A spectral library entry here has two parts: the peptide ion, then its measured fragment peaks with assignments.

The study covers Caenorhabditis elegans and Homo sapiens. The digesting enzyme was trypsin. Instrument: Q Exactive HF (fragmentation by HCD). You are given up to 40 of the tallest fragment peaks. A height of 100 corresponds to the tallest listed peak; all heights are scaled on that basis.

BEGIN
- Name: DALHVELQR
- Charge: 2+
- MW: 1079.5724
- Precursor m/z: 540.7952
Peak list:
84.0451   17 imm(E-H2O) | 84.0814   16 | 86.0971   100 imm(L/I) | 98.0606   14 | 101.0716   17 imm(Q)
102.0555   7 imm(E) | 110.0717   55 imm(H) | 119.0819   7 | 120.0812   13 | 129.1025   20
130.0867   16 | 133.0430   14 | 136.0759   18 | 147.1129   30 | 159.0768   12 a2
171.1129   13 | 175.1190   32 y1 | 183.1130   7 | 187.0718   13 b2 | 200.1394   8
201.1236   14 internal VE-CO | 209.1403   7 internal HV-CO | 229.1171   9 internal VE | 237.1361   7 internal HV | 242.1505   8 internal LQ
248.0707   6 | 251.1499   11 internal LH | 256.0937   8 | 270.1078   10 | 314.1340   8
391.2193   47 y6++ | 416.2627   7 y3 | 437.2167   9 b4 | 441.2205   11 | 518.2827   10
545.3043   22 y4 | 644.3739   35 y5 | 653.3771   15 | 781.4312   20 y6 | 938.5106   9
END
Est. probability: 99%

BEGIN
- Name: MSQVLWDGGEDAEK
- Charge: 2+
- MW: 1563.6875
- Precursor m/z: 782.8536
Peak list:
110.0719   44 | 112.0509   37 | 120.0809   33 | 129.1023   55 y1-H2O | 130.0865   30 y1-NH3
136.0621   33 | 136.0762   32 | 147.1131   53 y1 | 152.0569   41 | 159.0921   23 imm(W)
169.1337   16 | 171.1494   25 | 175.1191   40 | 197.1292   17 | 200.1395   22 internal QV-CO
201.1234   21 | 209.1402   20 | 212.1043   20 | 213.1605   17 internal VL | 216.0983   48 internal SQ
217.0819   15 | 228.1344   18 internal QV | 237.1347   17 | 244.1664   25 | 258.1458   20 y2-H2O
312.0499   16 | 315.1666   30 internal SQV | 329.1272   53 b3-H2O | 347.1389   66 b3 | 347.1919   20 y3
418.2135   27 a4 | 446.2068   38 b4 | 462.2200   25 y4 | 705.3066   69 y7 | 820.3345   74 y8
898.3920   15 | 1006.4120   100 y9 | 1119.4995   68 y10 | 1120.4891   24 | 1218.5525   21
END
Est. probability: 99%

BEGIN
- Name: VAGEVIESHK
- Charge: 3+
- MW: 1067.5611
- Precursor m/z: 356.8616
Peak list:
84.0450   15 imm(E-H2O) | 84.0814   28 imm(K-NH3) | 86.0971   100 imm(L/I) | 102.0554   37 imm(E) | 110.0716   30 imm(H)
129.0661   28 | 129.1025   30 y1-H2O | 130.0867   19 y1-NH3 | 141.0662   11 | 143.1182   46 a2
147.1129   42 y1 | 157.0971   15 | 159.0766   19 | 171.1127   33 b2 | 173.1284   16
175.1193   20 | 183.1496   21 | 185.1649   15 | 187.0714   39 | 199.1809   13
201.1236   17 | 211.1442   15 | 225.0983   20 | 232.1404   53 | 254.1495   17
258.1090   40 internal AGE | 266.1617   15 y2-H2O | 282.1448   25 | 284.1721   26 y2 | 286.1406   17 internal GEV
329.1826   15 | 354.1411   12 internal ESH | 361.1829   42 | 371.2031   34 y3 | 432.2201   80
482.2363   17 y4-H2O | 487.2631   20 | 500.2456   33 y4 | 613.3316   40 y5 | 712.4000   20 y6
END
Est. probability: 99%

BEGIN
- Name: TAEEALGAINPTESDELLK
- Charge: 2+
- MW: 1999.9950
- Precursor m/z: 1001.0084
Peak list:
145.0976   18 a2 | 147.1128   20 y1 | 173.0923   43 b2 | 201.0873   35 internal AE | 212.1029   13 internal NP
242.1501   15 internal ALG | 253.0933   64 | 259.0930   26 internal EE | 284.1245   20 b3-H2O | 302.1347   34 b3
312.1201   17 internal AEE-H2O | 324.1302   43 | 328.1503   13 internal PTE | 330.1301   46 internal AEE | 355.1620   13
393.1516   19 | 401.1675   15 internal AEEA | 411.1617   16 | 413.1682   18 b4-H2O | 431.1770   24 b4
484.2050   27 b5-H2O | 492.2233   17 | 502.2150   32 b5 | 502.3247   15 y4 | 559.2874   100
597.2936   14 b6-H2O | 704.3849   27 y6 | 725.3502   20 b8-H2O | 743.3539   20 b8 | 772.3383   15
886.3843   14 | 1031.5277   87 y9 | 1145.5728   64 y10 | 1250.5811   15 | 1258.6560   43 y11
1329.7067   19 y12 | 1386.7107   75 y13 | 1491.7173   15 | 1499.8076   23 y14 | 1555.8475   14
END
Est. probability: 99%

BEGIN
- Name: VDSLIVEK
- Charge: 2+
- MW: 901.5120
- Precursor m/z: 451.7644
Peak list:
70.0658   21 | 72.0814   73 imm(V) | 74.0607   4 | 84.0451   5 imm(E-H2O) | 84.0814   16 imm(K-NH3)
86.0970   100 imm(L/I) | 102.0555   5 imm(E) | 110.0717   8 | 120.0810   16 | 129.1024   19 y1-H2O
130.0864   13 y1-NH3 | 136.0760   6 | 143.1178   4 | 147.1129   24 y1 | 169.0972   13
171.1492   5 | 173.1282   7 internal SL-CO | 175.1190   11 | 187.1077   19 a2 | 199.1805   8
201.1232   14 internal SL | 215.1028   14 b2 | 229.1199   6 internal VE | 258.1449   11 y2-H2O | 276.1555   11 y2
288.2028   12 | 298.1404   7 internal DSL-H2O | 303.2140   6 | 314.2099   9 internal SLI | 316.1497   10 internal DSL
322.7073   5 | 344.1275   5 | 375.2236   14 y3 | 403.2318   7 | 416.2983   19
429.2350   7 internal DSLI | 488.3082   7 y4 | 531.3257   21 | 688.4260   7 y6 | 803.4549   7 y7
END
Est. probability: 99%

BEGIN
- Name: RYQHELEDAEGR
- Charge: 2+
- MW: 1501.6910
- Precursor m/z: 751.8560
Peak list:
110.0718   13 imm(H) | 112.0872   16 imm(R-NH3) | 129.1022   20 | 130.0862   11 | 147.1128   22
157.1090   9 y1-H2O | 158.0925   14 y1-NH3 | 175.1195   39 y1 | 201.1240   8 | 232.1404   65 y2
244.1647   7 | 258.1439   10 | 261.1545   7 | 302.7236   10 | 320.1706   7 b2
432.2194   69 y4 | 478.7328   7 b7++ | 528.2395   7 y9++ | 536.2464   15 b8++ | 547.2494   17 y5
585.2901   8 b4 | 644.3358   13 | 660.5996   9 | 687.3409   9 | 690.3236   8
714.3294   13 b5 | 717.3464   7 | 733.3556   17 | 734.3373   14 | 742.8448   17 precursor-H2O++
743.3404   100 precursor-NH3++ | 789.3774   10 y7 | 918.4197   7 y8 | 956.4600   11 b7 | 1054.4595   9 b8-NH3
1055.4769   8 y9 | 1071.4828   42 b8 | 1243.5642   7 a10 | 1271.5708   22 b10 | 1346.5980   15 y11
END
Est. probability: 99%